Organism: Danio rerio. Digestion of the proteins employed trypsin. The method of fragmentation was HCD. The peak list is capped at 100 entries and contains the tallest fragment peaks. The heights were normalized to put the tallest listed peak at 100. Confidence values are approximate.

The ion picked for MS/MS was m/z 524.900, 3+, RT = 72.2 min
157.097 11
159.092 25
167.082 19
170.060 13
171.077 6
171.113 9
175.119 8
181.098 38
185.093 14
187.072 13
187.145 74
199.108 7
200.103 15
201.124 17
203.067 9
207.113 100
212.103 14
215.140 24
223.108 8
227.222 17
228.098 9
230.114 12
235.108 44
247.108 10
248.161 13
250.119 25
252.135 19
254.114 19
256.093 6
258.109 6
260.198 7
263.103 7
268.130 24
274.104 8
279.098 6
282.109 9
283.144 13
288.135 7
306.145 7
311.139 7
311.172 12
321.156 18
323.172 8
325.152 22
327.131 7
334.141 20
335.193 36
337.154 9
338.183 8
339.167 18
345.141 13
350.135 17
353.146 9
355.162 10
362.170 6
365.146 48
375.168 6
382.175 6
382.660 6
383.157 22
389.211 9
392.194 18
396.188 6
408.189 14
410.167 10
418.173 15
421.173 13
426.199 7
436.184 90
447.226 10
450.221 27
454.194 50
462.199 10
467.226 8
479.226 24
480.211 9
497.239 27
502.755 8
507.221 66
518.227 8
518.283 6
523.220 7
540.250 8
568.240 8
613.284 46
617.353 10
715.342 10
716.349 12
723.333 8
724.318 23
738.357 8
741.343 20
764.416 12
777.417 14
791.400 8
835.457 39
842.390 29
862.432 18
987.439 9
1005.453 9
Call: AYADFYTQYDSTK
Conf.: 99%
Molecular formula: C72H97N15O25 | Calculated mass: 1571.6780 Da | Explained intensity: 26% | Backbone bonds with an ion: 10 of 12 | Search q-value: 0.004 | Taxon: Danio rerio
Annotation: y2 at 248.161; y3 at 335.193; y4 at 450.221; y5 at 613.284; y6 at 741.343; y7 at 842.390; y8 at 1005.453; b2 at 235.108; b3 at 306.145; b4 at 421.173; b5 at 568.240; y6-H2O at 723.333; y6-NH3 at 724.318; y6-H2O++ at 362.170; y8-H2O at 987.439; b3-H2O at 288.135; a2 at 207.113; a5 at 540.250; internal ADF at 334.141; internal YAD at 350.135